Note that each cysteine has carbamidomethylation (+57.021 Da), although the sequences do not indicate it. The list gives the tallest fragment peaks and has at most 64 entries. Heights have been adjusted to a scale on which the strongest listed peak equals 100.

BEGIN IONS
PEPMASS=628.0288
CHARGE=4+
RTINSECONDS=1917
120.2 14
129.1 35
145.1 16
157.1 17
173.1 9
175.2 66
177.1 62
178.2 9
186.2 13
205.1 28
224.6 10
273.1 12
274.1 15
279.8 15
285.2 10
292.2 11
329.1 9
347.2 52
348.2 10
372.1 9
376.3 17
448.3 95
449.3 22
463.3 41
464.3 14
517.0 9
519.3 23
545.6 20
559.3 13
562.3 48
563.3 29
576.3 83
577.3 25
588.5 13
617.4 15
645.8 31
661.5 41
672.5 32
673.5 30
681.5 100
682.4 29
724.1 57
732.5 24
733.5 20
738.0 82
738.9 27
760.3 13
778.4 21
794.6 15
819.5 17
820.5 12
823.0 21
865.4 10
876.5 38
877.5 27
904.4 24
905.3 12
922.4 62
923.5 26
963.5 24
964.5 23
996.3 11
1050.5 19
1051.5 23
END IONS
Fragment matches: [(129.1, "b2"), (157.1, "y1-18"), (175.2, "y1"), (186.2, "b3"), (273.1, "b4"), (347.2, "y3"), (448.3, "y4"), (449.3, "y4 isotope"), (519.3, "y5"), (576.3, "y6"), (577.3, "y6 isotope"), (672.5, "b14-18(2+)"), (681.5, "b14(2+)"), (738.0, "b15(2+)"), (778.4, "y8"), (794.6, "b16(2+) or y24(3+)"), (823.0, "b17(2+)"), (865.4, "y9"), (922.4, "y10"), (923.5, "y10 isotope"), (996.3, "b21(2+)")]
Top candidate: AGGSGGSDDHRYSNLIGSSDGATGDR [0.99]
Calculated monoisotopic mass: 2508.0861 Da; Explained intensity: 47%; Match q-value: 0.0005; Protein: Pectate lyase (SAMN02927916_1365, A0ABY0LHB7); Position in protein: 217-242; Residues whose order the peaks leave open: A1-G2, G5-N14, S19-D20, G24-D25

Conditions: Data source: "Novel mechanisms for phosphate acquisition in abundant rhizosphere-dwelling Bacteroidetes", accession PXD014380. The material is from Flavobacterium sp. 316. For digestion, trypsin was used. Mass spectrometer used: Orbitrap Fusion ETD. The fragment scans are low resolution (about ±0.5 m/z).